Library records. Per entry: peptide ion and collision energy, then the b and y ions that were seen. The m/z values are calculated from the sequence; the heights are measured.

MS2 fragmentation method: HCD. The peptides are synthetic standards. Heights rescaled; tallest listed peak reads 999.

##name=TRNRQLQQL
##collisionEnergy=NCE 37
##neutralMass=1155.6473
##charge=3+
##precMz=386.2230
#Mass  Abundance  Ion
132.102  366  y1+
258.156  34  b2+
264.654  665  b4++
328.683  999  b5++
385.225  549  b6++
449.254  377  b7++
450.257  51  y7++
513.284  75  b8++
528.300  185  b4+
528.307  185  y8++
656.359  30  b5+
769.443  69  b6+

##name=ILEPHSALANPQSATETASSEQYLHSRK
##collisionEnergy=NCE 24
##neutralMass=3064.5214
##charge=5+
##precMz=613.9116
#Mass  Abundance  Ion
147.113  39  y1+
227.175  455  b2+
295.668  25  b5++
356.218  104  b3+
390.246  47  y3+
412.211  21  y10+++
431.245  32  b8++
435.890  20  y11+++
453.271  23  b4+
466.764  114  b9++
469.572  38  y12+++
512.586  24  y13+++
523.785  779  b10++
527.305  72  y4+
530.780  33  y8++
546.269  116  y14+++
569.948  31  y15+++
572.311  55  b11++
574.296  196  y9++
598.959  28  y16+++
617.812  578  y10++
636.341  120  b12++
640.389  26  y5+
653.331  469  y11++
673.996  559  y18+++
679.857  105  b13++
703.855  795  y12++
715.375  75  b14++
748.399  92  b7+
768.376  562  y13++
818.900  748  y14++
830.420  32  b16++
854.418  366  y15++
861.483  58  b8+
897.935  999  y16++
916.463  42  b18++
932.520  153  b9+
1046.563  152  b10+

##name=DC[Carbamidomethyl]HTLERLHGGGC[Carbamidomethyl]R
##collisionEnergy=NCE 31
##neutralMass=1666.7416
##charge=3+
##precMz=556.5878
#Mass  Abundance  Ion
175.119  74  y1+
276.065  31  b2+
413.124  104  b3+
456.733  115  y8++
506.214  185  y5+
513.245  32  b8++
514.171  23  b4+
521.254  126  y9++
577.796  351  y10++
581.775  31  b9++
628.320  999  y11++
696.849  500  y12++
756.357  23  y7+